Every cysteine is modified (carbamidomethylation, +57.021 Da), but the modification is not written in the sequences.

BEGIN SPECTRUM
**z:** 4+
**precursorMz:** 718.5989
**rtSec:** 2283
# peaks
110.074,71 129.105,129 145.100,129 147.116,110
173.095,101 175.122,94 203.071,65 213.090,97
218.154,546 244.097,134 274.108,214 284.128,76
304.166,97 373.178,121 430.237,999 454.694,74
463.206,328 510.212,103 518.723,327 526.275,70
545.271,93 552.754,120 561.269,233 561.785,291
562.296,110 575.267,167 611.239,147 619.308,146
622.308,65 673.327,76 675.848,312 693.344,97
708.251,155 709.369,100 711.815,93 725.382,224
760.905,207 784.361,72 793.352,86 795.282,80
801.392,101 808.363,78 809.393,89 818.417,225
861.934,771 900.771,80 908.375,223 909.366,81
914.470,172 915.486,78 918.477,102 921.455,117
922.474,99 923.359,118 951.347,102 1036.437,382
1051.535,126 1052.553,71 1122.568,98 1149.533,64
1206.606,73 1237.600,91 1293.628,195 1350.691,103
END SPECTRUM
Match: (+42.01)-HPDKICDQISDAVLDAHLQQDPDAK
ID confidence: 0.99
PTMs: acetylation on the N-terminus
Monoisotopic mass: 2870.3505 Da
Error: +5.6 ppm
Intensity explained: 58%
Order taken from the database: H1-Q8, P22-D23
Identified fragments:
147.116 y1
218.154 y2
430.237 y4
545.271 y5
673.327 y6
801.392 y7
914.470 y8
1051.535 y9
526.275 y9 2+
1122.568 y10
561.785 y10 2+
1237.600 y11
619.308 y11 2+
1350.691 y12
675.848 y12 2+
725.382 y13 2+
760.905 y14 2+
818.417 y15 2+
861.934 y16 2+
918.477 y17 2+
1149.533 b9
129.105 y1-H2O
784.361 y7-NH3
809.393 b14-NH3 2+
203.071 internal SD
213.090 internal PD
244.097 internal DQ
274.108 internal SDA
284.128 internal PDA
373.178 internal SDAV
110.074 imm(H)

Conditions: Sample origin: Homo sapiens. Fragmentation was done with HCD.